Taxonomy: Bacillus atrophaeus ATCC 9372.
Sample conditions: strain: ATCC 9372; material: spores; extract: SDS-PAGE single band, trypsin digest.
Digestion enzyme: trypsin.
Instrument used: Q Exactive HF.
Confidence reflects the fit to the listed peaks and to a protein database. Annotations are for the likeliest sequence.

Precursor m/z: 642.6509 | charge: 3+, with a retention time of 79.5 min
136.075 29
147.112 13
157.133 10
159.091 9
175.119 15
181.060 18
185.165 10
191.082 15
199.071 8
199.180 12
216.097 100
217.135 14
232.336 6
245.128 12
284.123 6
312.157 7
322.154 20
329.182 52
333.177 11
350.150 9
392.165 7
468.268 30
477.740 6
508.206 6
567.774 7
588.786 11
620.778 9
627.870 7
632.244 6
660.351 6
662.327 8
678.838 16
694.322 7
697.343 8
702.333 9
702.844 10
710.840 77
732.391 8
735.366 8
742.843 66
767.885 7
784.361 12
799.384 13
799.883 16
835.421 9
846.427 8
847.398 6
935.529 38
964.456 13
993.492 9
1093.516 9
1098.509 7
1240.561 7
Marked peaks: 147.112 -> y1 +K | 333.177 -> y3 +GE | 835.421 -> y7 | 1093.516 -> y9 +EE | 1240.561 -> y10 +M[Oxidation] | 620.778 -> y10²⁺ | 694.322 -> y11²⁺ +F | 742.843 -> y12²⁺ +P | 799.384 -> y13²⁺ +I | 216.097 -> b2 +SQ | 329.182 -> b3 +L | 588.786 -> y10-CH4SO²⁺ | 710.840 -> y12-CH4SO²⁺ | 199.071 -> b2-NH3 | 312.157 -> b3-NH3 | 392.165 -> internal PFM[Oxidation] | 799.883 -> y13²⁺+i
Candidates, best first: {"SQLIPFM[Oxidation]EELM[Oxidation]NKGEK": "99%"}
Chemical formula: C83H136N20O28S2; Monoisotopic mass: 1924.9274 Da; Bonds covered: 9 of 15; From protein: UTP--glucose-1-phosphate uridylyltransferase (BATR1942_15735, A0ABM5M1Q4); Protein's organism: Bacillus atrophaeus